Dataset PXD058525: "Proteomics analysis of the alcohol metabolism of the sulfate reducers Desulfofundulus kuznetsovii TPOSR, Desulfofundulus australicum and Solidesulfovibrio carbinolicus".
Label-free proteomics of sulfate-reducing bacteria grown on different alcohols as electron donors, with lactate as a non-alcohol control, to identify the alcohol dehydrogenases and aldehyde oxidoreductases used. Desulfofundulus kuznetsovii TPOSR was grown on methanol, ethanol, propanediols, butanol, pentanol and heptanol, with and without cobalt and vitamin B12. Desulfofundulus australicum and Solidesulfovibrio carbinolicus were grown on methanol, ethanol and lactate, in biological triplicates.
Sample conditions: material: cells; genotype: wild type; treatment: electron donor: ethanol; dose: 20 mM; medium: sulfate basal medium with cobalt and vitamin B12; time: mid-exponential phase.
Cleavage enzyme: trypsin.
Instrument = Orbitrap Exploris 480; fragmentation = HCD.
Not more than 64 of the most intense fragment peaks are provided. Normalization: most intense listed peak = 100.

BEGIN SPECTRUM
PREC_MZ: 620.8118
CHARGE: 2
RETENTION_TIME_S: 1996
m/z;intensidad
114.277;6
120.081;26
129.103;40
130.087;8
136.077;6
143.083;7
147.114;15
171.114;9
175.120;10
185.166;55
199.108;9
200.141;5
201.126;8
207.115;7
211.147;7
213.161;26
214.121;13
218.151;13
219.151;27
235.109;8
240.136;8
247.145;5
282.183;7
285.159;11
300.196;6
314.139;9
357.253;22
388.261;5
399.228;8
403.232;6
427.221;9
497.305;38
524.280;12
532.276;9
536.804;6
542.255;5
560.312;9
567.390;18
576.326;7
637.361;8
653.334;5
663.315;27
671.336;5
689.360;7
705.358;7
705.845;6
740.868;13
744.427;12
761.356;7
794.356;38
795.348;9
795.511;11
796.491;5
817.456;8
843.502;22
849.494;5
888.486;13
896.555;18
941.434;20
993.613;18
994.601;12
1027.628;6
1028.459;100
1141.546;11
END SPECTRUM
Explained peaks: F immonium at 120.081; y1 at 175.120; a2 at 185.166; b2 at 213.161; b3-H2O at 282.183; b3 at 300.196; y3 at 403.232; y4 at 532.276; y5 at 663.315; y6 at 794.356; y7 at 941.434; y8 at 1028.459; y9 at 1141.546
Possible peptides:
* VLSFMMEVER (secure)
PTMs: none
Calculated monoisotopic mass: 1239.5992 Da
Mass error: +8.0 ppm
Matched intensity: 38%
Observed mass: 1239.609 Da